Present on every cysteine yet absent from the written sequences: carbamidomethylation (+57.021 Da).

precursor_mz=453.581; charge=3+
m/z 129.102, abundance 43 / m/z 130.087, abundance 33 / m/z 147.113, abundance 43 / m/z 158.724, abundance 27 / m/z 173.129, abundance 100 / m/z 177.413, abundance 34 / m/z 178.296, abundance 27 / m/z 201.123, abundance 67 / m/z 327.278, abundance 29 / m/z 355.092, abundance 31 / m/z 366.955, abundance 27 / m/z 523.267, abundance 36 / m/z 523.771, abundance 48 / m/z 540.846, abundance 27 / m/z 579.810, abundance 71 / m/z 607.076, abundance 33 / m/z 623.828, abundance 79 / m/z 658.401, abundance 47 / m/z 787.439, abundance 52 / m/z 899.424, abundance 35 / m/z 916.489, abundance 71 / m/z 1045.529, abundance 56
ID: LSLEEENRQLK
P(correct): 99%
Competing matches: n/a
Elemental formula: C57H99N17O21
Share of listed intensity explained: 61%
Cleavages seen: 6 of 10
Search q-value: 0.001
Interpreted peaks: y1-18 (129.10), y1-17 (130.09), y1 (147.11), a2 (173.13), b2 (201.12), y8^2+ (523.27), y9^2+ (579.81), y5 (658.40), y6 (787.44), y7 (916.49), y8 (1045.53)

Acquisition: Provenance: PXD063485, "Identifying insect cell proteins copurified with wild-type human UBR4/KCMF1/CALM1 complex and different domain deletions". In terms of species, the sample is from Trichoplusia ni. The sample: strain: High Five cells; material: purified recombinant human UBR4/KCMF1/CALM1 complex with copurified insect proteins; extract: HisTrap affinity and size-exclusion purification. enzyme=trypsin. Instrument: Orbitrap Exploris 480, HCD.